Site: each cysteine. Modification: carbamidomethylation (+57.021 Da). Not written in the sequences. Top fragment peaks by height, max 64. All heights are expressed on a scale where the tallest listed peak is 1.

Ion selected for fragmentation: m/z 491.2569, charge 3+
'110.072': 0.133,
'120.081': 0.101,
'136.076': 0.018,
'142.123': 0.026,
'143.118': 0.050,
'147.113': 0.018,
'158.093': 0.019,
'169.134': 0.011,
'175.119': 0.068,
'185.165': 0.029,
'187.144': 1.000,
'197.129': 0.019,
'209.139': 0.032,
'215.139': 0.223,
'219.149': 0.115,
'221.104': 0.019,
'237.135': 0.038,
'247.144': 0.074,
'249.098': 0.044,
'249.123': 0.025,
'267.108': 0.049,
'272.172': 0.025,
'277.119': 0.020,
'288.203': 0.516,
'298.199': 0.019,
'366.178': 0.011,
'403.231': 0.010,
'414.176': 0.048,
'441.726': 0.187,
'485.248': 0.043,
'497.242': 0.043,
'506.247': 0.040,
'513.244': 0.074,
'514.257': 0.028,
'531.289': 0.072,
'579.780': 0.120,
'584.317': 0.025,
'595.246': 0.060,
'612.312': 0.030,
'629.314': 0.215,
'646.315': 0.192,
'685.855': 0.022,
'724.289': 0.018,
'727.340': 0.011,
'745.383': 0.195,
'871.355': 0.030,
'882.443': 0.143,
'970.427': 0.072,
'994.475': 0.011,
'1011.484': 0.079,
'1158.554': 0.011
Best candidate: TLVFEHVDQDLR, 99%
PTMs: none; Formula: C65H102N18O21; Monoisotopic mass: 1470.7467 Da; Error: +1.5 ppm; Intensity explained: 90%; Backbone bonds with an ion: 11 of 11; Observed mass: 1470.749 Da; Order taken from the database: none
Annotation:
y1 +R: 175.119
y2 +L: 288.203
y3 +D: 403.231
y4 +Q: 531.289
y5 +D: 646.315
y6 +V: 745.383
y7 +H: 882.443
y7++: 441.726
y8 +E: 1011.484
y8++: 506.247
y9 +F: 1158.554
y9++: 579.780
y10++ +V: 629.314
y11++ +L: 685.855
b2 +TL: 215.139
y1-NH3: 158.093
y4-NH3: 514.257
y8-H2O++: 497.242
b2-H2O: 197.129
a2: 187.144
prec-H2O+++: 485.248
int. HV-CO: 209.139
int. VF-CO: 219.149
int. HV: 237.135
int. VF: 247.144
int. EH-H2O: 249.098
int. FE-CO: 249.123
int. EH: 267.108
int. FE: 277.119
int. EHV: 366.178
int. FEH: 414.176
int. VFEH: 513.244
H immonium: 110.072
F immonium: 120.081

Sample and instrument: Sample species: Homo sapiens. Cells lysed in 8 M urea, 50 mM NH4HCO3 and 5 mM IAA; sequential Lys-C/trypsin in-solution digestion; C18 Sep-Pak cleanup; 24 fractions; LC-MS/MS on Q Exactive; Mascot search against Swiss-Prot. Experimental condition: run type: fraction series; strain: Hep3B; material: cells; health: hepatocellular carcinoma; method: Q Exactive, data-dependent LC-MS/MS; fraction: fraction 1. Ions fragmented via HCD.